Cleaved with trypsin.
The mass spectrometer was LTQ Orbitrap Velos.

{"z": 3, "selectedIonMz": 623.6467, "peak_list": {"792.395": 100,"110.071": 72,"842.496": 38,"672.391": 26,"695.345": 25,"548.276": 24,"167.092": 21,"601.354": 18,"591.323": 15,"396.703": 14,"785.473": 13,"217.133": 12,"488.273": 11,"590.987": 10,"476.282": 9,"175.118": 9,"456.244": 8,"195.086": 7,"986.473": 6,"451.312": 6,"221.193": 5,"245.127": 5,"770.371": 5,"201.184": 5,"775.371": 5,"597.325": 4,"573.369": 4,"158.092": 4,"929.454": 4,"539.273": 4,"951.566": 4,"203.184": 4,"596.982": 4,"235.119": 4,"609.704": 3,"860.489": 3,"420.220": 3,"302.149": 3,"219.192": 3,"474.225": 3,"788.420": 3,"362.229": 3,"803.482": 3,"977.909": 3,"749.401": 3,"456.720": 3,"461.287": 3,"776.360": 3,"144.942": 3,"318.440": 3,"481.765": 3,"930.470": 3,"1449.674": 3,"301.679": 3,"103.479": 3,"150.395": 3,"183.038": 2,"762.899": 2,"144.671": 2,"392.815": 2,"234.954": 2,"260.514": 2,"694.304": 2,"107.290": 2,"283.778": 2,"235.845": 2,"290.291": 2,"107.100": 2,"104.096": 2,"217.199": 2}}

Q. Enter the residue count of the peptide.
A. 16 residues.

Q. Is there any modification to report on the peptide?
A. Yes, the peptide bears an iTRAQ 8-plex tag on the N-terminus and phosphorylation on S3.

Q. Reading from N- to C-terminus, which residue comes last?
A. Arginine, written R.

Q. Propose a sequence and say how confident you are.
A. [iTRAQ8plex]-GGS[Phospho]LALGHPFGATGSR
Match probability: 99%
Other contenders: none in contention

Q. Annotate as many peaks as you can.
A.
mz,ion
110.071,Imm-H
158.092,y1-NH3
167.092,internal GH-CO
175.118,y1
195.086,internal GH
235.119,internal HP
245.127,y2-NH3
302.149,y3-NH3
362.229,b1
396.703,y8++
420.220,y4
456.720,y9-NH3++
474.225,y5-NH3
488.273,b3-H3PO4
539.273,b8++
548.276,y6
590.987,precursor-H3PO4+++
591.323,precursor-H3PO4+++ 13C
601.354,b4-H3PO4
672.391,b5-H3PO4
695.345,y7
770.371,b5
775.371,y8-NH3
785.473,b6-H3PO4
792.395,y8
842.496,b7-H3PO4
929.454,y9
986.473,y10

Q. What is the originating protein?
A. acetyl-CoA C-acyltransferase (PTTT1_LOCUS8188, A0A8J9SFU2), residues 402 to 417.

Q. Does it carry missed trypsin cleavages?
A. No missed sites.

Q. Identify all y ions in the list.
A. y1, y4, y6, y7, y8, y9 and y10.